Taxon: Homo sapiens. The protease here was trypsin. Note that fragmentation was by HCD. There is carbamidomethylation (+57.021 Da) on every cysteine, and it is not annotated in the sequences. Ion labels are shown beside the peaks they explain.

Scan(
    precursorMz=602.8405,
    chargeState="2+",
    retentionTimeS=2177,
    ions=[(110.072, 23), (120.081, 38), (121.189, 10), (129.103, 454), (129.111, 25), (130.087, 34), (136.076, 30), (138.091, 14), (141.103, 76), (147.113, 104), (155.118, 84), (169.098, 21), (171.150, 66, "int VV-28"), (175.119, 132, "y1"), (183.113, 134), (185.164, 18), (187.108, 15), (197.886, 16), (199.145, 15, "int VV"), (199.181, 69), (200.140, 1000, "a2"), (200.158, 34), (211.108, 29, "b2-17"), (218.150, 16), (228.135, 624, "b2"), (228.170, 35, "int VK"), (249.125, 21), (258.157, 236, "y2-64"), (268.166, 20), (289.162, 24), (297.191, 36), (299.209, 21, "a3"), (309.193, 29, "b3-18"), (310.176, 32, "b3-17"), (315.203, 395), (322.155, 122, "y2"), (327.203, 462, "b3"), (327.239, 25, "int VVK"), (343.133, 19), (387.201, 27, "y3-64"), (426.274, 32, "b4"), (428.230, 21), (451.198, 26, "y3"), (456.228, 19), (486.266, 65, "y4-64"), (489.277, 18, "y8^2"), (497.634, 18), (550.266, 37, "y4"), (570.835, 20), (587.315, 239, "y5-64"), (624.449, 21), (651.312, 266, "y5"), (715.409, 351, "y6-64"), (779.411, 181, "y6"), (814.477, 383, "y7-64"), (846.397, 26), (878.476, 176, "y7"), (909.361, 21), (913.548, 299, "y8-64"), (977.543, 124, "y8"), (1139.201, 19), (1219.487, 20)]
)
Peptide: NIVVKTVEM[Oxidation]R
Chance of being right: 99%
Mods: oxidation on M9
Explained intensity: 73%
Bonds covered: 8 of 9
Species: Homo sapiens
Observed mass: 1203.666 Da